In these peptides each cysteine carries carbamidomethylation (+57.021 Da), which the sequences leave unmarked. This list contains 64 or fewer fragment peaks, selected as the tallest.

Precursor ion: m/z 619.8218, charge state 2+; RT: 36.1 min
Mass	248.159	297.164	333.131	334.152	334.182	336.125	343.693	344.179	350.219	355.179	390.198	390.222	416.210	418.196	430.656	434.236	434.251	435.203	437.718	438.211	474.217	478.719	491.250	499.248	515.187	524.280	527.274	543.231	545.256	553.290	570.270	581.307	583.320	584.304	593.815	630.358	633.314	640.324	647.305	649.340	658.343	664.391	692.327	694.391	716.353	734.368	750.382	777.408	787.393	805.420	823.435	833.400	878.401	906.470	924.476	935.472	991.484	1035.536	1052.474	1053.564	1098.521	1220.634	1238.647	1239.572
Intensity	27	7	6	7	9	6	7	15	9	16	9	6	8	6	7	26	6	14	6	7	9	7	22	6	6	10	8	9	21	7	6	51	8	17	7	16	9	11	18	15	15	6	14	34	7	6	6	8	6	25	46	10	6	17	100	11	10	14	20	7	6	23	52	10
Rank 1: ADKTEIFWTK
How sure: 99%
Mods: none
Chemical formula: C58H87N13O17
Share of listed intensity explained: 56%
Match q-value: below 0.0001
Observed mass: 1237.629 Da
Fragment assignments: 248.16 [y2], 334.15 [int. FW], 344.18 [int. TEI], 390.20 [int. EIF], 416.21 [b4], 434.24 [y3], 435.20 [int. FWT], 474.22 [int. DKTE], 491.25 [int. TEIF], 545.26 [b5], 581.31 [y4], 584.30 [y9^2], 640.32 [b6-18], 658.34 [b6], 694.39 [y5], 777.41 [a7], 787.39 [b7-18], 805.42 [b7], 823.44 [y6], 906.47 [y7-18], 924.48 [y7], 991.48 [b8], 1035.54 [y8-17]

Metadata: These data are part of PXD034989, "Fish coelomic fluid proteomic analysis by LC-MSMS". Protease: trypsin. Analysis was carried out on timsTOF Pro.